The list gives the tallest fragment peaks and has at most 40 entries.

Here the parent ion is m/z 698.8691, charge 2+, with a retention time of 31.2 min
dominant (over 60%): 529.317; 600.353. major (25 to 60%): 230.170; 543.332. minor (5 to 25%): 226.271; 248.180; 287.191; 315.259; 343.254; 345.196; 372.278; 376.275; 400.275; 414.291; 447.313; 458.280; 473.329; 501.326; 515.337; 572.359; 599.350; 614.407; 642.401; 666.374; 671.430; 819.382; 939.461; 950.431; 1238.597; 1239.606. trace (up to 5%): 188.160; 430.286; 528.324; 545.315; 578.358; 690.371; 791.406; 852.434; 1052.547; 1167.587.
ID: (tmt)-DISNC(cam)MAK(tmt)
Confidence: 0.90
Modifications: a TMT 6/10/11-plex tag on the N-terminus, carbamidomethylation on C5 and a TMT 6/10/11-plex tag on K8
Molecular formula: C52[13C]8H103N13[15N]2O18S2
Theoretical neutral mass: 1395.7256 Da
Protein match: Cell surface hyaluronidase CEMIP2 (CEMIP2, Q9UHN6)
Location: 1162-1169
Protein's organism: Homo sapiens
Observed mass: 1395.724 Da
Fragment ions: {"whole tag": 230.170, "b1": 345.196, "y1": 376.275, "a2": 430.286, "y2": 447.313, "b2": 458.280, "b3": 545.315, "y3": 578.358, "b5": 819.382, "y5": 852.434, "y6": 939.461, "b6": 950.431, "y7": 1052.547}

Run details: The sample material stems from Homo sapiens. Sample details: strain: SaOS-2; material: osteosarcoma cells; tmt mix: MST4 overexpression and empty vector control, three replicates each. The digestion used trypsin. Precursors were fragmented using HCD; instrument: Orbitrap Fusion.